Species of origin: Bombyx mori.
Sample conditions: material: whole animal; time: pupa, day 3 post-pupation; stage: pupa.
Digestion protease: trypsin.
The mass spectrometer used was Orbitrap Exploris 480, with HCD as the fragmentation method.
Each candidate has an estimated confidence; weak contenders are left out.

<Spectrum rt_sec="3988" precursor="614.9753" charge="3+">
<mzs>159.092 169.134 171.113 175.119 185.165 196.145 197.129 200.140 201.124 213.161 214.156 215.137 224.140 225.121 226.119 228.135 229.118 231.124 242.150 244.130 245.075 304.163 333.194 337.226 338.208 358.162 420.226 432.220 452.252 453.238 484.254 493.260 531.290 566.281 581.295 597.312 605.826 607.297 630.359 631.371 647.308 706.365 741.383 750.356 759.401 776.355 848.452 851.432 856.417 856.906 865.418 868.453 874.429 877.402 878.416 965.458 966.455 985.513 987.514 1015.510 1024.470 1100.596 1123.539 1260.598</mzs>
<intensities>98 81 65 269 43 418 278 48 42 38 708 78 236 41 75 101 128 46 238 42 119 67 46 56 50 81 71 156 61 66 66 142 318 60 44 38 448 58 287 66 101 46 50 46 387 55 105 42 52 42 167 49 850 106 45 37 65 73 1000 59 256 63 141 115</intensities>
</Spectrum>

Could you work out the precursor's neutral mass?
First m/z − 1.00728, then × 3: 1841.904 Da.

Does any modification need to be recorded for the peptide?
Modifications to report: none.

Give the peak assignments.
171.113 b2, 175.119 y1, 200.140 a3, 228.135 b3, 647.308 y5, 776.355 y6, 856.417 y15-18^2+, 856.906 y15-17^2+, 865.418 y15^2+, 877.402 y7, 1024.470 y8, 1123.539 y9, 1260.598 y10

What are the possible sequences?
{"IGGVQQHVFTEGMHFR": "99%"}
Probable co-eluting peptide: QIIDEVVQER (2+, m/z 614.83): 242.150 b2, 304.163 y2, 432.220 y3, 531.290 y4, 630.359 y5, 759.401 y6, 874.429 y7, 987.514 y8, 1100.596 y9